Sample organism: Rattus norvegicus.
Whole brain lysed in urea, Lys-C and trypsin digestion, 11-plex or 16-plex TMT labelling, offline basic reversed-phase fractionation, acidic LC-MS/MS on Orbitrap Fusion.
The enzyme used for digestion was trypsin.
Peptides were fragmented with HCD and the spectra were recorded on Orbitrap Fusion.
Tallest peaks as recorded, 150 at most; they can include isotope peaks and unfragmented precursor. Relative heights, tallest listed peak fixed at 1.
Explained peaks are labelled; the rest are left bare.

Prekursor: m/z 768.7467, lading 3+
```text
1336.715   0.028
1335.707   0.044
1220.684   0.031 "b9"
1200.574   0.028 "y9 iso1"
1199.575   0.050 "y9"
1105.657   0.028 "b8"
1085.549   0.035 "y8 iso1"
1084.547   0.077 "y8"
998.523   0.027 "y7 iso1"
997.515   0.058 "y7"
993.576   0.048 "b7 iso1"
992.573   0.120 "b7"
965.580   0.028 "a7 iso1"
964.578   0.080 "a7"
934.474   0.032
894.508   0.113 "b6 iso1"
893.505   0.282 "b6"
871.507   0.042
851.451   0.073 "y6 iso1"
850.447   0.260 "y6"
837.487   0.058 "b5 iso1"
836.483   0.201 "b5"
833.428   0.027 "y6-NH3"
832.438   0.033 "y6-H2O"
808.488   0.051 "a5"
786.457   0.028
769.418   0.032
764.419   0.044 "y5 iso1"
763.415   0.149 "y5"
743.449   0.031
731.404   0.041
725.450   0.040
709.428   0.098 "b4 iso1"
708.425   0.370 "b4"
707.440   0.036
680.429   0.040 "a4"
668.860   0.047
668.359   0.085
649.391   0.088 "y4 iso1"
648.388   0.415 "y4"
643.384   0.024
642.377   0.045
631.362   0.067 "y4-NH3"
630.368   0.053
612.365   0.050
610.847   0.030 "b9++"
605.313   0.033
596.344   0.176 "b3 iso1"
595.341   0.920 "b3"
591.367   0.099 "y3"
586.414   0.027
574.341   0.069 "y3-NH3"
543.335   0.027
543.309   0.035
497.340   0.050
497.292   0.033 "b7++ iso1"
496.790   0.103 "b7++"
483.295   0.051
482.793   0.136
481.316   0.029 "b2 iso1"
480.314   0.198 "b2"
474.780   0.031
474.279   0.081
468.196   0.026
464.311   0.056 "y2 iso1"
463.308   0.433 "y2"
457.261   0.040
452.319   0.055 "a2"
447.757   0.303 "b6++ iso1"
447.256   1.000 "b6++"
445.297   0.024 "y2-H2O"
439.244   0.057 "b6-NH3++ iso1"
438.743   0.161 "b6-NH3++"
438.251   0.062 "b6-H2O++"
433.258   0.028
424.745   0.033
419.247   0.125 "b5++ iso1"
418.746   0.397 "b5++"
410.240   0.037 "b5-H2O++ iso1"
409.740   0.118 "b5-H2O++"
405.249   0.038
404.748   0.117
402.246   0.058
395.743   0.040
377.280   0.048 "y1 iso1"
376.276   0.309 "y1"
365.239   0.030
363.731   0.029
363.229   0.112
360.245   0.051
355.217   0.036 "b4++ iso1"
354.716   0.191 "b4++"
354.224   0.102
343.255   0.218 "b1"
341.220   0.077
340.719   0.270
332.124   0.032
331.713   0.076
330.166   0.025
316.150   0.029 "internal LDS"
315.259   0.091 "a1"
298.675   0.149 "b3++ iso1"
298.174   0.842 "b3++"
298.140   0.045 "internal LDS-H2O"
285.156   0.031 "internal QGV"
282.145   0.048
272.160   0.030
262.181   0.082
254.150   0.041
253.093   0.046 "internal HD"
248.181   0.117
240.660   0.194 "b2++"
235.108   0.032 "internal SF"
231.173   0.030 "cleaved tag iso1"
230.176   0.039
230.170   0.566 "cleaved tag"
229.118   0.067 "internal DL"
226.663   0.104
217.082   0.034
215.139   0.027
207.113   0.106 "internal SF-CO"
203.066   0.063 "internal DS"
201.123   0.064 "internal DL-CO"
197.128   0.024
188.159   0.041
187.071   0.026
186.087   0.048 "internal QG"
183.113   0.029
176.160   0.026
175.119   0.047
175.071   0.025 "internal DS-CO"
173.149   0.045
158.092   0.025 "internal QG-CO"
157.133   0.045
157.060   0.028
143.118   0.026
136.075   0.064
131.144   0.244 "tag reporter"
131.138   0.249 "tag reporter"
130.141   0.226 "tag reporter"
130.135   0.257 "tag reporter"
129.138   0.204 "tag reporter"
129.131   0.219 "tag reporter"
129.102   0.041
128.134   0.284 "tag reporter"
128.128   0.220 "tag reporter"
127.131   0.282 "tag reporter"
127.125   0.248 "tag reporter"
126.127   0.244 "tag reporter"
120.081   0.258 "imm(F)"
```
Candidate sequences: {"[+229.1629]-LHDLQGVLDSFSDGQSK[+229.1629]": "99%"}
Elemental formula: C95[13C]8H164N24[15N]2O33; Calculated mass: 2303.2163 Da; Mass error: +0.8 ppm; Share of listed intensity explained: 81%; Bond coverage: 16 of 16; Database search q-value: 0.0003; Protein match: Spectrin repeat containing nuclear envelope protein 1 (Syne1, A0ABK0LEP2); Organism: Rattus norvegicus